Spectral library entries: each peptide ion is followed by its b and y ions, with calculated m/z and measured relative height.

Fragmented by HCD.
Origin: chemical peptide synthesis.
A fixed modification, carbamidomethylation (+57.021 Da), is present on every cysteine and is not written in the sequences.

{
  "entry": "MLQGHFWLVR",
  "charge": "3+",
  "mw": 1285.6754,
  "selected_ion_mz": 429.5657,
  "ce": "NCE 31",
  "peakList": [[175.12,38,"y1"],[245.13,8,"b2"],[274.19,20,"y2"],[284.14,1,"b5++"],[373.19,2,"b3"],[387.27,40,"y3"],[429.24,42,"y6++"],[457.75,23,"y7++"],[521.78,14,"y8++"],[567.27,1,"b5"],[573.35,86,"y4"],[578.32,25,"y9++"],[720.42,100,"y5"],[857.48,24,"y6"],[914.50,49,"y7"],[1042.56,4,"y8"]]
}

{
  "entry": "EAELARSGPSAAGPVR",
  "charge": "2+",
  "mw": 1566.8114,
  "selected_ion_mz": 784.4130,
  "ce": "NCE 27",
  "peakList": [[175.12,63,"y1"],[201.09,10,"b2"],[330.13,17,"b3"],[499.30,11,"y5"],[619.85,85,"y13++"],[684.37,15,"y14++"],[719.89,100,"y15++"],[757.38,17,"b7"],[811.44,29,"y9"],[814.41,16,"b8"],[898.47,48,"y10"],[1069.53,17,"b11"],[1140.56,19,"b12"],[1197.59,41,"b13"],[1393.71,37,"b15"]]
}

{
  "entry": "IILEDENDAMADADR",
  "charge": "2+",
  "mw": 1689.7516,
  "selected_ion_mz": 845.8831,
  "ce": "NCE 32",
  "peakList": [[175.12,31,"y1"],[227.18,100,"b2"],[290.15,6,"y2"],[340.26,14,"b3"],[361.18,42,"y3"],[469.30,3,"b4"],[476.21,18,"y4"],[547.25,32,"y5"],[584.33,3,"b5"],[678.29,29,"y6"],[713.37,1,"b6"],[732.80,1,"y13++"],[749.32,54,"y7"],[789.34,1,"y14++"],[827.41,1,"b7"],[864.35,27,"y8"],[942.44,1,"b8"],[978.39,36,"y9"],[1107.44,31,"y10"],[1222.46,59,"y11"],[1351.51,49,"y12"],[1464.59,59,"y13"],[1577.67,3,"y14"]]
}

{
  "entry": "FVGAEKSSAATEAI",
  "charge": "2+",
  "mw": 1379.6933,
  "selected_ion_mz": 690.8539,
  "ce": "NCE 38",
  "peakList": [[132.10,98,"y1"],[203.14,87,"y2"],[247.14,100,"b2"],[304.17,44,"b3"],[332.18,2,"y3"],[375.20,15,"b4"],[433.23,2,"y4"],[439.22,3,"b9++"],[439.23,3,"y9++"],[504.25,18,"b5"],[525.27,4,"b11++"],[632.34,13,"b6"],[719.37,12,"b7"],[749.37,2,"y8"],[806.40,7,"b8"],[877.44,20,"b9"],[948.48,25,"b10"],[1006.51,4,"y10"],[1049.53,13,"b11"],[1134.56,5,"y12"],[1178.57,6,"b12"]]
}

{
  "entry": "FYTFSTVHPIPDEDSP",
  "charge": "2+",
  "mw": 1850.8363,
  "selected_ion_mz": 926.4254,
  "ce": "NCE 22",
  "peakList": [[116.07,44,"y1"],[203.10,32,"y2"],[311.14,30,"b2"],[412.19,22,"b3"],[659.25,75,"y6"],[825.38,37,"b14++"],[868.89,89,"b15++"],[869.39,58,"y8"],[1193.60,100,"b10"],[1206.56,13,"y11"],[1293.60,22,"y12"],[1736.78,23,"b15"]]
}

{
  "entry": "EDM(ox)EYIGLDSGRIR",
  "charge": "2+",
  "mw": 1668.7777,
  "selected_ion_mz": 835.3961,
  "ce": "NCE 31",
  "peakList": [[175.12,28,"y1"],[245.08,3,"b2"],[288.20,7,"y2"],[392.11,10,"b3"],[437.25,11,"y8++"],[493.79,9,"y9++"],[501.33,2,"y4"],[521.15,11,"b4"],[575.32,40,"y10++"],[588.36,100,"y5"],[639.84,10,"y11++"],[684.22,15,"b5"],[703.38,10,"y6"],[713.36,81,"y12++"],[770.87,11,"y13++"],[797.30,6,"b6"],[816.47,4,"y7"],[873.49,32,"y8"],[986.57,13,"y9"],[1149.64,11,"y10"]]
}